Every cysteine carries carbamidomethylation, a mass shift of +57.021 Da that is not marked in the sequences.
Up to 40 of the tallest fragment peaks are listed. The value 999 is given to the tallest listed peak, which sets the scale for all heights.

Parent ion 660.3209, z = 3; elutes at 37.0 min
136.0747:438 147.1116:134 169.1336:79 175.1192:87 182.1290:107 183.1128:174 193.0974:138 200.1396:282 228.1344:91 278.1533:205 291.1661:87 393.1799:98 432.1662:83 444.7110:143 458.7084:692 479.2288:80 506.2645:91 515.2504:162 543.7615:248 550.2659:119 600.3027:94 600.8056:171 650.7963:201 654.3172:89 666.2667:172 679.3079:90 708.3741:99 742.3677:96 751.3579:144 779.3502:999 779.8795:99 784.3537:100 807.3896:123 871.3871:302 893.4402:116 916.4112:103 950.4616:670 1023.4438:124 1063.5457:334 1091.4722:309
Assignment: RCDYALHLGLTEAGMGSK
ID confidence: 99%
Other contenders: none found
Precursor mass error: +0.4 ppm
Bonds covered: 12 of 17
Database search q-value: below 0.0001
Residues the ladder does not order: R1-D3, Y4-A5, G14-M15, G16-S17
Assigned peaks: 136.0747 Y immonium; 147.1116 y1+; 291.1661 y3+; 432.1662 b3+; 458.7084 b7++; 479.2288 y5+; 515.2504 b8++; 543.7615 b9++; 550.2659 y6+; 600.3027 b10++; 600.8056 y12++; 654.3172 precursor-H2O+++; 666.2667 b5+; 679.3079 y7+; 751.3579 a6+; 779.3502 b6+; 893.4402 y9+; 916.4112 b7+; 950.4616 y10+; 1063.5457 y11+

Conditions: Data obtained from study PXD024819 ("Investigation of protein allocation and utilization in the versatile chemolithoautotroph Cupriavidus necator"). The sample analysed here came from Cupriavidus necator H16. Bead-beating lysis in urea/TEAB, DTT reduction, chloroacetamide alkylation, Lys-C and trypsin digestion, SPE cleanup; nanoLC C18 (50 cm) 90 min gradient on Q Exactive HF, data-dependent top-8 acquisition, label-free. Experimental condition: strain: H16 (DSM 428); genome: GCA_000009285.2; material: whole cells; setting: chemostat steady state; medium: minimal medium, ammonium limitation (fructose carbon source); dilution rate: 0.20 per hour. Digest: trypsin. For these measurements the instrument was Q Exactive HF and fragmentation was done by HCD.